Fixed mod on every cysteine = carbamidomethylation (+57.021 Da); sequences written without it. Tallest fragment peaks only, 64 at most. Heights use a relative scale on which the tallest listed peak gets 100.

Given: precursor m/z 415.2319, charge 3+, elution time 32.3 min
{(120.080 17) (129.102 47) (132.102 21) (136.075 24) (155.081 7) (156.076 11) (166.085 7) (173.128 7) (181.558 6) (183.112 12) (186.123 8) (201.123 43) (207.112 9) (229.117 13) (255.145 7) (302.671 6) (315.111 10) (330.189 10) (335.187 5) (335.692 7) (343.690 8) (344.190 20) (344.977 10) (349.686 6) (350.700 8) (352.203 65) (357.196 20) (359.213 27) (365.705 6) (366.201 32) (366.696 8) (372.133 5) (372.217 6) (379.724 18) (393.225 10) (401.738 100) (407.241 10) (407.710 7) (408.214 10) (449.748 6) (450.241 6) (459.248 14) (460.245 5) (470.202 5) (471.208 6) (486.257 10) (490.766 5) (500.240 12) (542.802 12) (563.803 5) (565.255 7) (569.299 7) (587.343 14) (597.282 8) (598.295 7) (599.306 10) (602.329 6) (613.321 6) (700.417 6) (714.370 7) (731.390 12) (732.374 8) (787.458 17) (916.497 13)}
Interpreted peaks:
166.09 y1+ +F
459.25 y3+ +RH
587.34 y4+ +K
700.42 y5+ +I
787.46 y6+ +S
916.50 y7+ +E
229.12 b2+ +VE
393.23 b7++
449.75 y7-H2O++
450.24 y7-NH3++
563.80 y9-H2O++
201.12 a2+
120.08 imm. F
Best hit: VEVESIKRHF, 99%
Modified residues: none
Molecular formula: C56H90N16O16
Theoretical neutral mass: 1242.6721 Da
Backbone bonds with an ion: 7 of 9
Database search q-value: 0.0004
Protein match: E3 ubiquitin-protein ligase UBR4 (UBR4, Q5T4S7)
Neutral mass: 1242.674 Da
Order not fixed by the main ion series: V1-E2, R8-H9

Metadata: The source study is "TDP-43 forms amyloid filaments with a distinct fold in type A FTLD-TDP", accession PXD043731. Species sampled: Homo sapiens. Protease: chymotrypsin. MS/MS on Orbitrap Eclipse, fragmentation by HCD.